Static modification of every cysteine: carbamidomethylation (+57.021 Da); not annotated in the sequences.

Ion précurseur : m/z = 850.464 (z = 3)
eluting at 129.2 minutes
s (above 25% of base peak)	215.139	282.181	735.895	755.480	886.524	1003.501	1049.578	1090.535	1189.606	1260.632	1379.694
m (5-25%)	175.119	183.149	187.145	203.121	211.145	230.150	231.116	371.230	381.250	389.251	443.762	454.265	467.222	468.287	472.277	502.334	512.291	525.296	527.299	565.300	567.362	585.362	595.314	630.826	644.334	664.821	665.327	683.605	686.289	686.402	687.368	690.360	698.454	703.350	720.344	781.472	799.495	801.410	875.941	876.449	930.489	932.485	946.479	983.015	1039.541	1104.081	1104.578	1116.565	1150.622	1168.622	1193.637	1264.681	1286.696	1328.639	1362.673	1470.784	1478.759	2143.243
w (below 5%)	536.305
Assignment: LTKELTLGNTVDNTYMGPVINKK
Certainty: confident, 99%
Other possibilities: -
Chemical formula: C112H189N29O36S; Cleavages seen: 16 of 22
Peak annotations: 389.251 is y3; 502.334 is y4; 698.454 is y6; 755.480 is y7; 886.524 is y8; 443.762 is y8^2; 1049.578 is y9; 525.296 is y9^2; 1150.622 is y10; 1264.681 is y11; 1379.694 is y12; 690.360 is y12^2; 1478.759 is y13; 875.941 is y16^2; 932.485 is y17^2; 983.015 is y18^2; 1039.541 is y19^2; 1104.081 is y20^2; 215.139 is b2; 472.277 is b4; 585.362 is b5; 686.402 is b6; 799.495 is b7; 536.305 is b10^2; 1362.673 is y12-NH3; 454.265 is b4-H2O; 781.472 is b7-H2O; 527.299 is b10-H2O^2; 1193.637 is b22-NH3^2; 187.145 is a2; 230.150 is int. TK; 371.230 is int. KEL; 876.449 is y16^2 13C; 1104.578 is y20^2 13C
Probably mixed in: VMPLAVSGPFHSSLMK/2 at m/z 850.95, with 231.116 is b2; 512.291 is b5; 565.300 is y5; 946.479 is y8; 1003.501 is y9; 1090.535 is y10; 1189.606 is y11; 1470.784 is y14

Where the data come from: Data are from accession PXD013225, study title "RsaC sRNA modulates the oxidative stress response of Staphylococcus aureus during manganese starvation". The sample comes from Staphylococcus aureus. The sample: material: cytoplasmic proteins; method: label-free nanoLC-MS/MS. The proteins had been digested by trypsin.